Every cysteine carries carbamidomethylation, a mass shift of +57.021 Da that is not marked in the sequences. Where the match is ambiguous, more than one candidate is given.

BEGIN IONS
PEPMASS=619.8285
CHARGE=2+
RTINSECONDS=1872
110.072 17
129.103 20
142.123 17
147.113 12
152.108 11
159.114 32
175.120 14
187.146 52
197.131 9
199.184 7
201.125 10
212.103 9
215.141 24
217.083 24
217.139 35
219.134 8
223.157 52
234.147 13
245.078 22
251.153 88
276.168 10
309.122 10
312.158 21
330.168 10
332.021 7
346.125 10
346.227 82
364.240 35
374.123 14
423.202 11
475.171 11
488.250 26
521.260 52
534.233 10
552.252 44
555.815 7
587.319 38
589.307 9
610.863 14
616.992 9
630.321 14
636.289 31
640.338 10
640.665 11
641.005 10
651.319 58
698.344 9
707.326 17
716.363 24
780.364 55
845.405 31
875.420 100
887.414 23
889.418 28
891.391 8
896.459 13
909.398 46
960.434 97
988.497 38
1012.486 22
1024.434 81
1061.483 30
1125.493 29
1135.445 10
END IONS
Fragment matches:
* 147.113 = y1
* 234.147 = y2
* 521.260 = y5
* 636.289 = y6
* 707.326 = y7
* 875.420 = y9
* 988.497 = y10
* 251.153 = b2
* 364.240 = b3
* 129.103 = y1-H2O
* 346.227 = b3-H2O
* 223.157 = a2
* 110.072 = imm(H)
Sequence: HLIPAAN[Deamidated]TGESK (secure)
Molecular formula: C53H87N15O19
Calculated monoisotopic mass: 1237.6303 Da
Error: +9.8 ppm
Source protein: 14-3-3 protein epsilon (YWHAE, P62258)
Position in protein: 107-118
Organism: Homo sapiens
Order not fixed by the main ion series: H1-L2, P4-A5, T8-E10

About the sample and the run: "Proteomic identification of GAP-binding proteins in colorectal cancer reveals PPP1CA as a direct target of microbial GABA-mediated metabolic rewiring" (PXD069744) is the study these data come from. The sample material stems from Homo sapiens. Protein cleavage by trypsin. Measured on Orbitrap Fusion Lumos (HCD).